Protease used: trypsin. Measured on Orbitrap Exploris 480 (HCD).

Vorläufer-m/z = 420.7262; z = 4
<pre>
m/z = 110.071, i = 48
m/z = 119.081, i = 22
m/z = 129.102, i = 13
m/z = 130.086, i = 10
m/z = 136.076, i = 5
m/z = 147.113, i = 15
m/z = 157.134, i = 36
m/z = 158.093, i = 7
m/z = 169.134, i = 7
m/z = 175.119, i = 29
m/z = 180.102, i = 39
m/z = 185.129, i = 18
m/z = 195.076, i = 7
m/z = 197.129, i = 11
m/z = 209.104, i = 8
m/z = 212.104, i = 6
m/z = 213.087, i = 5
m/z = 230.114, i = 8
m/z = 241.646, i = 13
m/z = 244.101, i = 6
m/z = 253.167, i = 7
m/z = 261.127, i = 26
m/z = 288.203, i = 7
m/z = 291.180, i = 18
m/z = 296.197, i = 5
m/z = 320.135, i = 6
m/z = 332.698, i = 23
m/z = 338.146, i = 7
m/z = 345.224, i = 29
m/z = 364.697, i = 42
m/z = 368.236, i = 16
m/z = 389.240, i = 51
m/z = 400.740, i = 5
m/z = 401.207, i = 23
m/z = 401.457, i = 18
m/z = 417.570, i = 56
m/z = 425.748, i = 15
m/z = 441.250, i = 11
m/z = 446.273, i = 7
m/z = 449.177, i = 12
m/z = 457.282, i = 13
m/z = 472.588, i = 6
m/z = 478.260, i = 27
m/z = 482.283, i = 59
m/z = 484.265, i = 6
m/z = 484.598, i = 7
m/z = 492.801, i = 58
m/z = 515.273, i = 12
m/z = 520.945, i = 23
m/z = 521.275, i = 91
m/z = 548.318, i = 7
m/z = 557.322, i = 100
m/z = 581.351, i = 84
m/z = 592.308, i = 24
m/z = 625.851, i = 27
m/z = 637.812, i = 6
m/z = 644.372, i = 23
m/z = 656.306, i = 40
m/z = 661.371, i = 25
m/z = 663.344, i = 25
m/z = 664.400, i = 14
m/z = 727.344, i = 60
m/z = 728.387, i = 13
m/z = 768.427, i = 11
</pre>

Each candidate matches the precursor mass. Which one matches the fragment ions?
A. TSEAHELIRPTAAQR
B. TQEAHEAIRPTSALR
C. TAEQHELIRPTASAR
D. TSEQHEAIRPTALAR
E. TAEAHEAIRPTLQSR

The peptide is TQEAHEAIRPTSALR (B). Count the b and y ions that match: 1 for A, 14 for B, 6 for C, 1 for D and 2 for E.

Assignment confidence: confident
Peak annotations: 110.071: immonium H, 158.093: y1-NH3, 175.119: y1, 212.104: b2-H2O, 213.087: b2-NH3, 230.114: b2, 288.203: y2, 320.135: EAH-H2O internal, 338.146: EAH internal, 400.740: y7++, 417.570: y11+++, 441.250: y12+++, 446.273: y4, 457.282: y8++, 484.265: y13+++, 484.598: y13+++ M+1, 492.801: y9++, 548.318: y10-H2O++, 557.322: y10++, 625.851: y11++, 644.372: y6, 661.371: y12++
Looks chimeric with: IM[+15.9949]VHGLR [z=2] - 261.127: b2, 345.224: y3, 482.283: y4, 581.351: y5, 728.387: y6